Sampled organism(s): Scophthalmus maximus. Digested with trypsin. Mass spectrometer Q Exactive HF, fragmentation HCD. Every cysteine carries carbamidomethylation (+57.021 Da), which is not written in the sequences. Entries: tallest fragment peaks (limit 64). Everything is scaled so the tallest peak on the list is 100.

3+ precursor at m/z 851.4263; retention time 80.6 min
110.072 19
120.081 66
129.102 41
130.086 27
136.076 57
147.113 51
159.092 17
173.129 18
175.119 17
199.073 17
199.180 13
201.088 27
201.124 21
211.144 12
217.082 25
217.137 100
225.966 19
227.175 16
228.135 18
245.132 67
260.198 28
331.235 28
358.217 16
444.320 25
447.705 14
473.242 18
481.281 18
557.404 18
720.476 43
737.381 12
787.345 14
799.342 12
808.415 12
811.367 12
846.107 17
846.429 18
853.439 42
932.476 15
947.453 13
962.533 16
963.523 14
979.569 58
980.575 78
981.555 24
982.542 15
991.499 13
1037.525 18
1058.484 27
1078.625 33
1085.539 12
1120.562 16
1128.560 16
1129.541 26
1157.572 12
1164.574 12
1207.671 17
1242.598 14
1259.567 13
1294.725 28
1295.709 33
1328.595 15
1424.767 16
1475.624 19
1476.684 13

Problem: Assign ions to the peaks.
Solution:
y1-H2O: 129.102
y1-NH3: 130.086
imm. Y: 136.076
y1: 147.113
internal ES-H2O: 199.073
internal IL-CO: 199.180
internal AE: 201.088
internal ES: 217.082
a2: 217.137
internal IL: 227.175
internal VQ: 228.135
b2: 245.132
y2: 260.198
y3: 331.235
b3: 358.217
y4: 444.320
b4: 473.242
y5: 557.404
y6: 720.476
b8-H2O: 811.367
y15-H2O++: 853.439
y8-NH3: 962.533
y8: 979.569
b10: 1058.484
y9: 1078.625
y10: 1207.671
y11: 1294.725

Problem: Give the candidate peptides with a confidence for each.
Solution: MILDGPDSTQAESEVQMYLLALK
P(correct): 99%

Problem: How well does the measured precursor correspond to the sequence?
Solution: Taking 851.4256 as the calculated m/z, the error equals +0.8 ppm.